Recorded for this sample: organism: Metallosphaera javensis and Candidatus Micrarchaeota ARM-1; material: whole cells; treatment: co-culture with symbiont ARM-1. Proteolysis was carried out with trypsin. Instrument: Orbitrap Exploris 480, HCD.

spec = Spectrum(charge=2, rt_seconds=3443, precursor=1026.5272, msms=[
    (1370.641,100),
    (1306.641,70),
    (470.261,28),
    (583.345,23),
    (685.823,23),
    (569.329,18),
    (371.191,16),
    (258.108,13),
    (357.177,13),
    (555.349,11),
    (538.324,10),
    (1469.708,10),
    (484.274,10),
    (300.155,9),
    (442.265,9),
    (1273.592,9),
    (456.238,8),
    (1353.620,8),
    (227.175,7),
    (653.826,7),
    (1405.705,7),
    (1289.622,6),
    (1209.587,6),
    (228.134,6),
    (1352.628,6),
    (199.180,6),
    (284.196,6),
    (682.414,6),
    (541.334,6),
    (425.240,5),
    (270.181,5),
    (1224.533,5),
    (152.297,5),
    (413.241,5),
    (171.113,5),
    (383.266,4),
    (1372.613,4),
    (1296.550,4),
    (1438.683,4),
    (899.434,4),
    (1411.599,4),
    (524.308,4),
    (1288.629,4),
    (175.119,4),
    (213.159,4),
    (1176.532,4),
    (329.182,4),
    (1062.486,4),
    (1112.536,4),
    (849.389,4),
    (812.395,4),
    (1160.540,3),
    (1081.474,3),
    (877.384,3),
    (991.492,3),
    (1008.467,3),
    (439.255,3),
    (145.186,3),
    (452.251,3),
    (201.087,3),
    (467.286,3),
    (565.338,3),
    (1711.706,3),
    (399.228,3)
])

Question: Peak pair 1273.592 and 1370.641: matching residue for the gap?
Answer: A difference of 97.049 is observed; it matches proline (P), residue mass 97.053.

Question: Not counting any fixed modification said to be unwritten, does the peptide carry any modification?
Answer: Yes. Modification entry: oxidation on M16.

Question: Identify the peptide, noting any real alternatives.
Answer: ILGEAVVPPNYSGNFM[+15.9949]TVK (high)

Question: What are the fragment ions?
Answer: 1370.641 y12+, 1306.641 y12-CH4SO+, 583.345 b6+, 685.823 y12++, 371.191 internal-LGEA, 258.108 internal-GEA, 357.177 internal-GEAV, 555.349 a6+, 1469.708 y13+, 484.274 b5+, 300.155 internal-LGE, 1273.592 y11+, 1353.620 y12-NH3+, 227.175 b2+, 653.826 y12-CH4SO++, 1405.705 y13-CH4SO+, 1209.587 y11-CH4SO+, 1352.628 y12-H2O+, 199.180 a2+, 284.196 b3+, 682.414 b7+, 270.181 internal-AVV, 413.241 b4+, 171.113 internal-LG, 899.434 y8+, 1176.532 y10+, 1062.486 y9+, 1112.536 y10-CH4SO+, 812.395 y7+, 201.087 internal-EA, 565.338 b6-H2O+